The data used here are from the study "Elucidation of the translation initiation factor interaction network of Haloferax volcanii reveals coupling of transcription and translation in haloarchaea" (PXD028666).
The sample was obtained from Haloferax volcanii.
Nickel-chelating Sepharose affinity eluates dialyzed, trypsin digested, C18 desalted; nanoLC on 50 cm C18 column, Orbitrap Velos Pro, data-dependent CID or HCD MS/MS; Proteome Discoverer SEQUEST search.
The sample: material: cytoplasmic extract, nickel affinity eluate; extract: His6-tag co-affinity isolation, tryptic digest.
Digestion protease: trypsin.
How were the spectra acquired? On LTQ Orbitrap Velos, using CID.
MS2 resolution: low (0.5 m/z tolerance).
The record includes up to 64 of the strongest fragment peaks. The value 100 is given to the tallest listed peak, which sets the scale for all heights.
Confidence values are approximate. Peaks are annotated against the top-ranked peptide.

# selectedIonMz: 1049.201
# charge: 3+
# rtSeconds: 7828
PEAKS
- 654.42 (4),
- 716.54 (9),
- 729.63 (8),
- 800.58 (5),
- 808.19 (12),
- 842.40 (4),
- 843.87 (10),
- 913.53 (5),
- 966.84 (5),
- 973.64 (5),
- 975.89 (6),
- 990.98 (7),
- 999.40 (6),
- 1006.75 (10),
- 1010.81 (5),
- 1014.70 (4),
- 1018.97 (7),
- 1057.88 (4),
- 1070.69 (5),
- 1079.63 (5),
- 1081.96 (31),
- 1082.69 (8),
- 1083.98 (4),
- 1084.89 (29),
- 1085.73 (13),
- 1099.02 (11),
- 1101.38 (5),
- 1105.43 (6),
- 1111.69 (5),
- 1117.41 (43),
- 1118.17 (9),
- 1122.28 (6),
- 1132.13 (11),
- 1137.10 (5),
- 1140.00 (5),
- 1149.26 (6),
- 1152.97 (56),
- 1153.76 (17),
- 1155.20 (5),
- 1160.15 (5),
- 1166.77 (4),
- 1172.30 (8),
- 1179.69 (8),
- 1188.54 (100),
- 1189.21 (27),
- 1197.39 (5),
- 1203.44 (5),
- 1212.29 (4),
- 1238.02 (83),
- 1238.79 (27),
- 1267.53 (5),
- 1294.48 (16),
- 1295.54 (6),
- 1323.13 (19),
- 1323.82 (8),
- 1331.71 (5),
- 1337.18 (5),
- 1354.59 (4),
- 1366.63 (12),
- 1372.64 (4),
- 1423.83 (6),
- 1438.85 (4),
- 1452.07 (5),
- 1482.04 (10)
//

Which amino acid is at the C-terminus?
Residue: arginine (R).

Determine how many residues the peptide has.
Number of residues: 31.

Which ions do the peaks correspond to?
y6 (716.54), y15++ (808.19), b9 (842.40), y16++ (843.87), y20++ (1081.96), y21++ (1117.41), y22++ (1152.97), y23++ (1188.54), y24++ (1238.02), y25++ (1294.48), y26++ (1323.13), b14 (1331.71), y27++ (1366.63), y28++ (1423.83)

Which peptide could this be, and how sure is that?
  IADDSGIVAAAAFEEAGVRAFPGVDLDDVVR (confident)